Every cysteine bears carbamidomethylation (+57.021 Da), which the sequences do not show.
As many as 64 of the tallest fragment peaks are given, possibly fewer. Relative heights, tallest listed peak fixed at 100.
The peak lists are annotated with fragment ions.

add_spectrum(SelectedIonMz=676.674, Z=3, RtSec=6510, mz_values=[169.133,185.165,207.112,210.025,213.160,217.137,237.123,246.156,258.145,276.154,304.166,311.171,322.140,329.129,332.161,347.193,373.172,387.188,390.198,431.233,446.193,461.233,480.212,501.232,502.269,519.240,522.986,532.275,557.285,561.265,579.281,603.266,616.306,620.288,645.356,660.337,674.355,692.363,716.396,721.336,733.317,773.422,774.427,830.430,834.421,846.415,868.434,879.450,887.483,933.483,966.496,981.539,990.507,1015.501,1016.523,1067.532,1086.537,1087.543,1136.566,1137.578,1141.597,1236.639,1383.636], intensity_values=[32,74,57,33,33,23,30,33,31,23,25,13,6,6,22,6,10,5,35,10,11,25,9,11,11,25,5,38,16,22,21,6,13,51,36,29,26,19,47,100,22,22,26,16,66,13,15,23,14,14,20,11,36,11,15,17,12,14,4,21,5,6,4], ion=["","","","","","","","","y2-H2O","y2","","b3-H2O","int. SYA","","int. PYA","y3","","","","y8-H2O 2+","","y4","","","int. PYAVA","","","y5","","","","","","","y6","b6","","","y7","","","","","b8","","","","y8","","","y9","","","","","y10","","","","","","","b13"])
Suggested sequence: LTNPYAVAMTSYALANAEK (confidence 0.99)
Modified residues: none | Elemental formula: C90H142N22O29S | Theoretical neutral mass: 2027.0034 Da | Matched intensity: 26% | Bond coverage: 11 of 18 | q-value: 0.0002 | Measured neutral mass: 2027.000 Da | Order not shown by the fragments: L1-A6, V7-A8, E18-K19

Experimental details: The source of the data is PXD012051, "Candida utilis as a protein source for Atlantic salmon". Organism(s): Salmo salar. Conditions of this sample: material: blood plasma. Cleavage enzyme: trypsin. The instrument in this experiment was Q Exactive.